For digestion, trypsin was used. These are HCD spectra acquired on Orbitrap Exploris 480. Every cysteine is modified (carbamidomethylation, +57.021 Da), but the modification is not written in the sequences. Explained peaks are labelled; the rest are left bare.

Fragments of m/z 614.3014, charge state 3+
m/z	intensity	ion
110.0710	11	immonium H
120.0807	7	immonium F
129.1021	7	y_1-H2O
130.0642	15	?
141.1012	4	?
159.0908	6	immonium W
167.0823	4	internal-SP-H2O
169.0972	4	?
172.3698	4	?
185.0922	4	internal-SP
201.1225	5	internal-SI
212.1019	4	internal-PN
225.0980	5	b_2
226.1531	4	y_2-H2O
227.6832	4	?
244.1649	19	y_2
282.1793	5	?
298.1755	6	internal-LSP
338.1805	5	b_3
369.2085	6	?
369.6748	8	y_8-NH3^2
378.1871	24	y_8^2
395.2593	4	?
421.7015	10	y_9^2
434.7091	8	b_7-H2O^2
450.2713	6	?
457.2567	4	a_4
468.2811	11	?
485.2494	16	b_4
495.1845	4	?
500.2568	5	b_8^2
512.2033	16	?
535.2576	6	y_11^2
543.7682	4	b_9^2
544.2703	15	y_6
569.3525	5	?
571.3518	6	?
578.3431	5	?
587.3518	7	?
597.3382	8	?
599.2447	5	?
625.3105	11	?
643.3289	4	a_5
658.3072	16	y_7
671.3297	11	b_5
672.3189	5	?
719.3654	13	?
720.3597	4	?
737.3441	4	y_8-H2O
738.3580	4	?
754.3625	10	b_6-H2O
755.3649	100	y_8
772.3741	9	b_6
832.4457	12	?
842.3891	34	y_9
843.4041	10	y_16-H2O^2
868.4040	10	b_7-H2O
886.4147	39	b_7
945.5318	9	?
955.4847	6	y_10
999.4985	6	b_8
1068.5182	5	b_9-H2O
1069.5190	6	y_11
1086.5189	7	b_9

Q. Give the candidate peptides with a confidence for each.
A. HSIFWTNLSPNGGGEPK [0.99]